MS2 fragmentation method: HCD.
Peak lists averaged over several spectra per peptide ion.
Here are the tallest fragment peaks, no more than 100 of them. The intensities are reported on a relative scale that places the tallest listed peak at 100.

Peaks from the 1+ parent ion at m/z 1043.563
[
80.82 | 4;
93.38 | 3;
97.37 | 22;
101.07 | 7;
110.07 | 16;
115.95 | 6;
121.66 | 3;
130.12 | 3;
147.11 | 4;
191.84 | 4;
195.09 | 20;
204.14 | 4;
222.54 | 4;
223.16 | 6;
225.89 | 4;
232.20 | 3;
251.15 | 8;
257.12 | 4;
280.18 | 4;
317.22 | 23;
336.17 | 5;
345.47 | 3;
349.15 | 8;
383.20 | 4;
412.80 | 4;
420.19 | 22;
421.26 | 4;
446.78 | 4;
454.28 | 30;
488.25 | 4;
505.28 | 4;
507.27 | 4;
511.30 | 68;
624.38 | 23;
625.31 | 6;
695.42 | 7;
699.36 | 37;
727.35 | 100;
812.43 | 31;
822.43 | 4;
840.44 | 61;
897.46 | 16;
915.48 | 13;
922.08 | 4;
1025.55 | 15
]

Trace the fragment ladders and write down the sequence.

Precursor neutral mass is 1042.556 Da (m/z 1043.563, charge state 1+).

y ladder from the C-terminus, baseline water + proton = 19.018:
y1 147.11: +128.09 = K
y2 204.14: +57.03 = G
y3 317.22: +113.08 = L/I
y4 454.28: +137.06 = H
y5 511.30: +57.02 = G
y6 624.38: +113.08 = L/I
y7 695.42: +71.04 = A
From the last y ion up to MH+: 348.14 = residues left unassigned

Stepping through the b ions from the N-terminus, beginning from a proton (1.007):
b ion 349.15: +348.14 = residues left unassigned
b ion 420.19: +71.04 = A
b ion 727.35: +307.16 = residues left unassigned
b ion 840.44: +113.09 = L/I
b ion 897.46: +57.02 = G
The last b ion falls 128.09 short of MH+ minus water, which corresponds to K

These singly charged ions give only part of the sequence: <348.14>ALGHLGK. Mass does not tell L from I, so L stands for either.

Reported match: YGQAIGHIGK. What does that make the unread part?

- YGQ: calculated 348.143, observed 348.14
Calculated mass 1042.556 Da; observed 1042.556 Da.

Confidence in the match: very high, 99%
Fragment annotation: imm Q (101.07); imm H (110.07); y1 (147.11); GH internal (195.09); y2 (204.14); HI-CO internal (223.16); HI internal (251.15); GQA internal (257.12); y3 (317.22); b3 (349.15); b4 (420.19); IGHI internal (421.26); y4 (454.28); y5 (511.30); y6 (624.38); y7 (695.42); a7 (699.36); b7 (727.35); a8 (812.43); b8-H2O (822.43); b8 (840.44); b9 (897.46); prec-H2O (1025.55)